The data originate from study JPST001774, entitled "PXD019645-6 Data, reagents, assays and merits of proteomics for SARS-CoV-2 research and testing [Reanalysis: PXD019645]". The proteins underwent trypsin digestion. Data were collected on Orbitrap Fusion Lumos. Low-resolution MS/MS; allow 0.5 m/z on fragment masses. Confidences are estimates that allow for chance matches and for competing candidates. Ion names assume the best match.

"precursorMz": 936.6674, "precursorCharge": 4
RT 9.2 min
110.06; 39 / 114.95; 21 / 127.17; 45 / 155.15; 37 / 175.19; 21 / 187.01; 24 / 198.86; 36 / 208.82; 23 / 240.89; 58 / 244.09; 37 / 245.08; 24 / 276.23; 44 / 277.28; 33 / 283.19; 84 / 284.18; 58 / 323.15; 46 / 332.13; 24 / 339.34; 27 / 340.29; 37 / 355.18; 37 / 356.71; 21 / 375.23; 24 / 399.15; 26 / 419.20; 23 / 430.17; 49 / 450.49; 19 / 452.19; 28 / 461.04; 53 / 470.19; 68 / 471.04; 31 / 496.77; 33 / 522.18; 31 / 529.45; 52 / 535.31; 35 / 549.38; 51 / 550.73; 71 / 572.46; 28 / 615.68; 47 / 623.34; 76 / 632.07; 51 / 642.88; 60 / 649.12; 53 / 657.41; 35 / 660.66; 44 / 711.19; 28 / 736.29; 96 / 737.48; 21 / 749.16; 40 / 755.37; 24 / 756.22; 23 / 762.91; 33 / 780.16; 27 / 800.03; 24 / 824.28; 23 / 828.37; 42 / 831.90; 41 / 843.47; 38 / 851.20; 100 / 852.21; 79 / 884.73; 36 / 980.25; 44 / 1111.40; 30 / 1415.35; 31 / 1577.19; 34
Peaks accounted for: 175.19 [y1] | 276.23 [y2] | 375.23 [y3] | 535.31 [y4] | 649.12 [y5] | 736.29 [y6] | 851.20 [y7] | 980.25 [y8] | 1111.40 [y20^2] | 187.01 [b2] | 430.17 [b4] | 657.41 [b6] | 828.37 [b22^3] | 110.06 [imm(H)] | 737.48 [y6 13C]
Best hit: ADDKVQPGEQC[+57.0215]MYILHANPEQGPGQEDSNC[+57.0215]VTR
Chance of being right: 0.99
Chemical formula: C153H239N47O57S3
Calculated monoisotopic mass: 3742.6410 Da
Explained intensity: 25%
Residues whose order the peaks leave open: A1-D2, D3-K4, V5-Q6, P7-Y13, I14-G22, P23-Q25